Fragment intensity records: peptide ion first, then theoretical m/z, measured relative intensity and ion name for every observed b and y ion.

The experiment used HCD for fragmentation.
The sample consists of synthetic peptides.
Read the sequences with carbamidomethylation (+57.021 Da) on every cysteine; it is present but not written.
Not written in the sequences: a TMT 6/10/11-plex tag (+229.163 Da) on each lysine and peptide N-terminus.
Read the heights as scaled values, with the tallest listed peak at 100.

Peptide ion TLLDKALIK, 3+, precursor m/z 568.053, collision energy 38
331.218	17	b1
376.276	40	y1
444.302	15	b2
489.360	23	y2
515.873	100	y5²⁺
550.858	22	b6²⁺
557.386	11	b3
573.387	15	y6²⁺
602.444	15	y3
607.400	34	b7²⁺
629.929	19	y7²⁺
663.942	25	b8²⁺
672.413	48	b4
673.481	13	y4
686.471	25	y8²⁺

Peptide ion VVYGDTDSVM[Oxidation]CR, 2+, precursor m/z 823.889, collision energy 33
175.119	26	y1
329.239	100	b1
335.150	10	y2
428.307	59	b2
591.370	23	b3
648.392	5	b4
668.285	25	y5
763.419	50	b5
864.466	5	b6
884.360	15	y7
979.493	66	b7
1056.408	4	y9
1066.525	22	b8
1165.594	6	b9
1219.472	6	y10
1318.540	14	y11

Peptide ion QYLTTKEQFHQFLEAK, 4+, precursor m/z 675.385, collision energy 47
120.081	92	imm F
358.229	100	b1
376.276	79	y1
447.313	93	y2
521.292	80	b2
576.355	56	y3
578.991	2	b10³⁺
597.368	28	b6²⁺
621.677	2	b11³⁺
634.376	35	b3
661.890	62	b7²⁺
689.440	37	y4
725.919	69	b8²⁺
735.424	15	b4
799.453	14	b9²⁺
836.508	23	y5
867.983	2	b10²⁺
964.567	5	y6
982.554	2	y12²⁺

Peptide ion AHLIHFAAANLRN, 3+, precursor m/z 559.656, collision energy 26
133.061	7	y1
276.179	6	b3²⁺
332.721	6	b4²⁺
401.250	100	b5²⁺
402.246	6	y3
438.266	9	b2
438.738	4	y8²⁺
474.784	52	b6²⁺
507.267	74	y9²⁺
510.303	42	b7²⁺
516.289	13	y4
545.822	21	b8²⁺
551.350	32	b3
563.809	8	y10²⁺
581.340	6	b9²⁺
587.326	16	y5
620.352	3	y11²⁺
638.362	4	b10²⁺
658.363	34	y6
664.434	65	b4
688.881	2	y12²⁺
729.400	60	y7
801.493	4	b5
876.469	45	y8
1013.528	5	y9

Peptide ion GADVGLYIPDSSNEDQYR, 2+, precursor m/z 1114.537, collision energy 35
175.119	19	y1
287.192	10	b1
338.182	6	y2
358.229	10	b2
466.241	63	y3
473.256	100	b3
572.324	23	b4
581.268	13	y4
629.346	42	b5
710.310	3	y5
742.430	60	b6
824.353	5	y6
905.493	82	b7
911.385	5	y7
998.417	78	y8
1018.577	40	b8
1113.444	5	y9
1210.497	63	y10
1230.657	10	b10
1323.581	13	y11
1486.645	18	y12
1599.729	5	y13
1656.750	17	y14
1755.818	20	y15
1762.833	4	b15
1870.845	3	y16
1941.882	1	y17

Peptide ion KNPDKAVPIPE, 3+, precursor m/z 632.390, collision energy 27
245.113	100	y2
351.239	2	b2²⁺
455.250	7	y4
457.279	10	b4²⁺
635.908	2	b5²⁺
671.427	8	b6²⁺
720.961	48	b7²⁺
769.487	8	b8²⁺
826.029	60	b9²⁺
913.551	1	b4
982.613	1	y7

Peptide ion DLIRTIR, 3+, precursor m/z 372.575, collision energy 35
175.119	50	y1
195.129	1	y3²⁺
273.180	7	y4²⁺
288.203	14	y2
329.722	5	y5²⁺
345.197	88	b1
364.237	22	b4²⁺
386.264	100	y6²⁺
389.251	42	y3
414.761	16	b5²⁺
458.281	85	b2
471.303	11	b6²⁺
571.365	11	b3

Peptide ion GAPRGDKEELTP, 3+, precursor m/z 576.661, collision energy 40
116.071	100	y1
217.118	31	y2
287.192	8	b1
306.195	13	b4²⁺
358.229	42	b2
392.219	49	b6²⁺
473.276	3	y6²⁺
635.369	10	b8²⁺
685.878	21	y10²⁺
699.891	41	b9²⁺
721.396	10	y11²⁺
756.433	14	b10²⁺
783.431	13	b6
806.957	8	b11²⁺
945.545	7	y6

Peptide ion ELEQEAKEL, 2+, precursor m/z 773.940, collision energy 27
359.213	37	b1
472.297	19	b2
601.339	36	b3
618.402	9	y3
643.871	46	b7²⁺
689.440	28	y4
708.393	100	b8²⁺
729.398	11	b4
858.441	22	b5
929.478	8	b6
946.541	18	y6
1075.583	14	y7
1188.667	18	y8

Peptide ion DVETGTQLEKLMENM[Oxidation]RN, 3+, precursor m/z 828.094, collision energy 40
133.061	4	y1
289.162	10	y2
345.197	100	b1
436.197	1	y3
444.266	32	b2
550.240	2	y4
573.308	48	b3
674.356	17	b4
731.377	19	b5
780.438	24	b10²⁺
832.425	16	b6
836.980	13	b11²⁺
902.500	6	b12²⁺
960.484	17	b7
967.021	8	b13²⁺
1024.043	4	b14²⁺
1073.568	10	b8
1202.610	9	b9

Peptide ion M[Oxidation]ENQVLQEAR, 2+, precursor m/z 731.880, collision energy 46
175.119	98	y1
246.156	100	y2
375.199	10	y3
377.206	5	b1
503.257	8	y4
616.341	11	y5
620.291	3	b3
715.410	5	y6
748.350	3	b4
843.468	3	y7
957.511	6	y8
960.502	3	b6
1086.554	9	y9
1088.561	14	b7

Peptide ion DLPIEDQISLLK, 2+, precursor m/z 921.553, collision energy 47
345.197	100	b1
376.276	16	y1
458.281	19	b2
489.360	6	y2
555.334	6	b3
602.444	2	y3
668.418	3	b4
689.476	3	y4
797.461	2	b5
912.488	5	b6
1040.546	2	b7

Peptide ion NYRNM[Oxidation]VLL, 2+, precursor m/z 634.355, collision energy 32
132.102	9	y1
245.186	44	y2
344.213	18	b1
389.214	25	b4²⁺
462.732	32	b5²⁺
507.276	8	b2
512.266	63	b6²⁺
568.808	100	b7²⁺
663.378	7	b3
924.456	6	b5
1023.524	7	b6

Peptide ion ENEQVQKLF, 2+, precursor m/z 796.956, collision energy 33
359.213	29	b1
473.256	13	b2
496.311	2	y6²⁺
602.298	26	b3
636.428	20	y3
657.875	100	b7²⁺
714.417	73	b8²⁺
730.357	28	b4
764.487	28	y4
829.425	25	b5
863.555	15	y5
957.484	18	b6
991.614	13	y6
1120.656	6	y7
1234.699	13	y8